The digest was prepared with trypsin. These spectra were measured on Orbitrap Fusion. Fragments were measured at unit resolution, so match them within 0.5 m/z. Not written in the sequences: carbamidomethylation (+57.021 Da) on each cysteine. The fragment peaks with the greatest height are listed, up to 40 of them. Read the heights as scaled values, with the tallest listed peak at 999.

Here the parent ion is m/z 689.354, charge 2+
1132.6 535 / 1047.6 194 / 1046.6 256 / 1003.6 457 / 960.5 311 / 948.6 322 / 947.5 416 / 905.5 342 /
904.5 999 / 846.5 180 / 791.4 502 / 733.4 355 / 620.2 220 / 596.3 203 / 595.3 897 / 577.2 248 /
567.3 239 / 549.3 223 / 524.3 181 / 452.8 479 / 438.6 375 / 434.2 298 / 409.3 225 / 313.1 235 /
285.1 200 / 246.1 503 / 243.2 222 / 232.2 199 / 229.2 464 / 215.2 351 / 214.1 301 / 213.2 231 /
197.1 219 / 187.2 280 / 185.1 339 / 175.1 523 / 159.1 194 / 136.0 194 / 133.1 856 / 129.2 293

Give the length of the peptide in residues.
Residue count: 13.

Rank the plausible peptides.
SPSDHAPVLVELN (confident)

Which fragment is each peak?
b9 904.5
b6 595.3
y1 133.1
b11 1132.6
y2 246.1
b8 791.4
b9++ 452.8
b10 1003.6
b9 isotope 905.5
b2 185.1
b6-H2O 577.2
b6 isotope 596.3
b5 524.3

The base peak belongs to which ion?
The peak at m/z 904.5 is b9: the first 9 residues (SPSDHAPVL), charge 1+.

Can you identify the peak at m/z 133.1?
At m/z 133.1: y1, corresponding to the last residue (N), charge 1+.

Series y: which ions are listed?
y1 and y2.

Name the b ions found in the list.
b2, b5, b6, b8, b9, b10 and b11.